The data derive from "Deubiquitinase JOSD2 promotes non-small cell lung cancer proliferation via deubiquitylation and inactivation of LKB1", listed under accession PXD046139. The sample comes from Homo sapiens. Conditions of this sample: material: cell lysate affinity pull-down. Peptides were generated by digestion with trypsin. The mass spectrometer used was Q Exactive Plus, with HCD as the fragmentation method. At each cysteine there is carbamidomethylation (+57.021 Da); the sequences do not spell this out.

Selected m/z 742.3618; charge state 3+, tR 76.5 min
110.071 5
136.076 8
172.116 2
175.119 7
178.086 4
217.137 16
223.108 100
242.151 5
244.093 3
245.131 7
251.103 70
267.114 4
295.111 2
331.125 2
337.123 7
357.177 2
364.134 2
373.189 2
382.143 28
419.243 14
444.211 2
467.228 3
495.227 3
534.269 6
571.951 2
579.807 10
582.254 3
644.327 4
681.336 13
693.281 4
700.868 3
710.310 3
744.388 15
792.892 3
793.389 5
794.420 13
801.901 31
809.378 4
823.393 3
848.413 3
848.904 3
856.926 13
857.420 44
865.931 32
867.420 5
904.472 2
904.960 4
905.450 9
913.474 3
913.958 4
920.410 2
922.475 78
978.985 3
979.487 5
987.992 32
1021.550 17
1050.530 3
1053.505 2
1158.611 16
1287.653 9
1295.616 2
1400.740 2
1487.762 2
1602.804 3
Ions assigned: 110.071 [imm(H)], 136.076 [imm(Y)], 175.119 [y1], 217.137 [int ML-CO], 223.108 [a2], 242.151 [int LQ], 244.093 [int QD], 245.131 [int ML], 251.103 [b2], 267.114 [int YM-CO], 295.111 [int YM], 331.125 [int QDS], 357.177 [int LQD], 364.134 [b3-H2O], 373.189 [int MLQ], 382.143 [b3], 419.243 [y3], 444.211 [int LQDS], 467.228 [int SLEH], 495.227 [b4], 534.269 [y4], 579.807 [y9 2+], 644.327 [y10 2+], 681.336 [y5], 700.868 [y11 2+], 744.388 [y12 2+], 792.892 [y13-H2O 2+], 793.389 [y13-NH3 2+], 794.420 [y6], 801.901 [y13 2+], 856.926 [y14-H2O 2+], 857.420 [y14-NH3 2+], 865.931 [y14 2+], 904.472 [y7-H2O], 905.450 [y7-NH3], 913.474 [y15-H2O 2+], 913.958 [y15-NH3 2+], 920.410 [b8-H2O], 922.475 [y7], 978.985 [y16-H2O 2+], 979.487 [y16-NH3 2+], 987.992 [y16 2+], 1021.550 [y8], 1158.611 [y9], 1287.653 [y10], 1400.740 [y11], 1487.762 [y12], 1602.804 [y13]
Possible peptides:
1) SYMLQDSLEHVQLFDLMR 0.99
Modified residues: none; Molecular formula: C98H153N25O30S2; Share of listed intensity explained: 92%; Bond coverage: 15 of 17; Protein match: Dual specificity protein kinase CLK3 (CLK3, P49761); Measured neutral mass: 2224.064 Da; Order taken from the database: S1-Y2, L16-M17